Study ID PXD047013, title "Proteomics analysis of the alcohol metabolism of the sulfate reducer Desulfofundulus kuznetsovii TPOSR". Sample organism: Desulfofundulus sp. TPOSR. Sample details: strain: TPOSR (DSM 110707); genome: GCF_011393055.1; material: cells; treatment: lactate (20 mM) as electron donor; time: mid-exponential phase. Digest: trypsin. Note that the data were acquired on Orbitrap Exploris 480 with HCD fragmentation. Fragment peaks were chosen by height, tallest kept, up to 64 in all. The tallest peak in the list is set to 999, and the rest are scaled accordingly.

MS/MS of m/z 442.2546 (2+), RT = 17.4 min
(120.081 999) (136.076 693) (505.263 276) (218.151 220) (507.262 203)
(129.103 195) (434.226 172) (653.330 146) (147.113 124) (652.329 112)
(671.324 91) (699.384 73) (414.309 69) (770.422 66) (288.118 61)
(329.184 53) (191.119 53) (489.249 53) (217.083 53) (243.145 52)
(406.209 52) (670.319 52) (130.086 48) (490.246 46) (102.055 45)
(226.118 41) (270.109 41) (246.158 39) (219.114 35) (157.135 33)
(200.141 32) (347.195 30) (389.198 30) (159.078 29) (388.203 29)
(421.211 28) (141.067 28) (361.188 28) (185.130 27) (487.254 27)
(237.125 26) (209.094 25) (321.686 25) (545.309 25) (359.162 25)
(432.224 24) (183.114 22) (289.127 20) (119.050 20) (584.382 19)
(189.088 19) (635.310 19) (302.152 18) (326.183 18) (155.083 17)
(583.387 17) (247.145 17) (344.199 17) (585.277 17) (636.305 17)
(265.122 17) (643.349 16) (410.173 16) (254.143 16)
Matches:
- IAGPLADAR 0.90
Modified residues: none; Molecular formula: C38H66N12O12; Calculated mass: 882.4923 Da; Precursor mass error: +2.6 ppm; Neutral mass: 882.495 Da
Annotated peaks:
(120.081 999)(?) (136.076 693)(?) (505.263 276)(?) (218.151 220)(?) (507.262 203)(?)
(129.103 195)(?) (434.226 172)(?) (653.330 146)(?) (147.113 124)(?) (652.329 112)(?)
(671.324 91)(?) (699.384 73)(y7) (414.309 69)(?) (770.422 66)(y8) (288.118 61)(?)
(329.184 53)(?) (191.119 53)(?) (489.249 53)(?) (217.083 53)(?) (243.145 52)(?)
(406.209 52)(?) (670.319 52)(?) (130.086 48)(?) (490.246 46)(?) (102.055 45)(?)
(226.118 41)(?) (270.109 41)(?) (246.158 39)(y2) (219.114 35)(?) (157.135 33)(a2)
(200.141 32)(?) (347.195 30)(?) (389.198 30)(?) (159.078 29)(?) (388.203 29)(?)
(421.211 28)(?) (141.067 28)(?) (361.188 28)(y3) (185.130 27)(b2) (487.254 27)(?)
(237.125 26)(?) (209.094 25)(?) (321.686 25)(y6^2) (545.309 25)(y5) (359.162 25)(?)
(432.224 24)(y4) (183.114 22)(?) (289.127 20)(?) (119.050 20)(?) (584.382 19)(?)
(189.088 19)(?) (635.310 19)(?) (302.152 18)(?) (326.183 18)(?) (155.083 17)(?)
(583.387 17)(?) (247.145 17)(?) (344.199 17)(?) (585.277 17)(?) (636.305 17)(?)
(265.122 17)(?) (643.349 16)(?) (410.173 16)(?) (254.143 16)(?)